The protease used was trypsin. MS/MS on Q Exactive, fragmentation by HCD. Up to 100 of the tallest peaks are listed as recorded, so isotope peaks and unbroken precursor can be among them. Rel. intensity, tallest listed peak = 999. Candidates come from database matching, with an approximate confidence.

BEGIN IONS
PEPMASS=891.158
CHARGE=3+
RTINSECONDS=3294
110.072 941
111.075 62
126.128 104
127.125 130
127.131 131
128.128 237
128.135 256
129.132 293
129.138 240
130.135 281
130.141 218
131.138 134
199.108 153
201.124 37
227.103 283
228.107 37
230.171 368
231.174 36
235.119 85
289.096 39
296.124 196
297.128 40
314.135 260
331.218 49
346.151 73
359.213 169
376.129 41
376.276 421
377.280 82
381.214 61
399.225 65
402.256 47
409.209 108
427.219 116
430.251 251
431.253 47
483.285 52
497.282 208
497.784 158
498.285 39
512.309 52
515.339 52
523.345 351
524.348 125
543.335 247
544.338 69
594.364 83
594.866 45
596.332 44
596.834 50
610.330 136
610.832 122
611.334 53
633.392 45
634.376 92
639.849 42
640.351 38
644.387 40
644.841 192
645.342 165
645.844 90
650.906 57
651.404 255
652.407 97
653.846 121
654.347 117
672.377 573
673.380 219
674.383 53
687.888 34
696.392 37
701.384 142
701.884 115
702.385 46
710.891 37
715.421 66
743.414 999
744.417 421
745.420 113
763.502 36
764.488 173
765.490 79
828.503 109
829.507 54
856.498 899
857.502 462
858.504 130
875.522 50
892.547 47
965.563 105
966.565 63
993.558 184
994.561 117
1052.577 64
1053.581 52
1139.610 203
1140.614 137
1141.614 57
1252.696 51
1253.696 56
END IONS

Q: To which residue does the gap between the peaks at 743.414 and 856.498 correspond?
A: It works out to 113.084, which fits leucine or isoleucine (L/I) (residue mass 113.084).

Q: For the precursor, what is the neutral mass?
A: The expression (m/z − 1.00728) × 3 evaluates to 2670.452 Da.

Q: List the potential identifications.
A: (+229.16)-EAIEALHPESLISC(+57.02)QLQFK(+229.16) (prob. 99%)

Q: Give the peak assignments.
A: 110.072 (imm. H), 111.075 (imm. H 13C), 126.128 (tag reporter), 127.125 (tag reporter), 127.131 (tag reporter), 128.128 (tag reporter), 128.135 (tag reporter), 129.132 (tag reporter), 129.138 (tag reporter), 130.135 (tag reporter), 130.141 (tag reporter), 131.138 (tag reporter), 199.108 (int. PE-CO), 201.124 (int. SL), 227.103 (int. PE), 228.107 (int. PE 13C), 230.171 (intact tag), 231.174 (intact tag 13C), 235.119 (int. HP), 289.096 (int. C(+57.02)Q), 296.124 (int. PES-H2O), 297.128 (int. PES-H2O 13C), 314.135 (int. PES), 331.218 (a1), 359.213 (b1), 376.129 (int. SC(+57.02)Q), 376.276 (y1), 377.280 (y1 13C), 402.256 (a2), 427.219 (int. PESL), 430.251 (b2), 431.253 (b2 13C), 497.282 (b7++), 497.784 (b7++ 13C), 498.285 (b7++ 13C2), 515.339 (a3), 523.345 (y2), 524.348 (y2 13C), 543.335 (b3), 544.338 (b3 13C), 610.330 (b9++), 610.832 (b9++ 13C), 611.334 (b9++ 13C2), 633.392 (y3-H2O), 634.376 (y3-NH3), 644.387 (a4), 644.841 (b10-H2O++), 645.342 (b10-H2O++ 13C), 645.844 (b10-H2O++ 13C2), 651.404 (y3), 652.407 (y3 13C), 653.846 (b10++), 654.347 (b10++ 13C), 672.377 (b4), 673.380 (b4 13C), 674.383 (b4 13C2), 701.384 (b11-H2O++), 701.884 (b11-H2O++ 13C), 702.385 (b11-H2O++ 13C2), 715.421 (a5), 743.414 (b5), 744.417 (b5 13C), 745.420 (b5 13C2), 764.488 (y4), 765.490 (y4 13C), 828.503 (a6), 829.507 (a6 13C), 856.498 (b6), 857.502 (b6 13C), 858.504 (b6 13C2), 875.522 (y5-NH3), 965.563 (a7), 966.565 (a7 13C), 993.558 (b7), 994.561 (b7 13C), 1052.577 (y6), 1053.581 (y6 13C), 1139.610 (y7), 1140.614 (y7 13C), 1141.614 (y7 13C2), 1252.696 (y8), 1253.696 (y8 13C)

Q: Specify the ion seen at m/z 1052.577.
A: Peak at m/z 1052.577, assigned y6: the last 6 residues (CQLQFK), charge 1+.

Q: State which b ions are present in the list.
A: b1, b2, b3, b4, b5, b6, b7, b9 and b10.

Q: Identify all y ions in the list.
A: y1, y2, y3, y4, y6, y7 and y8.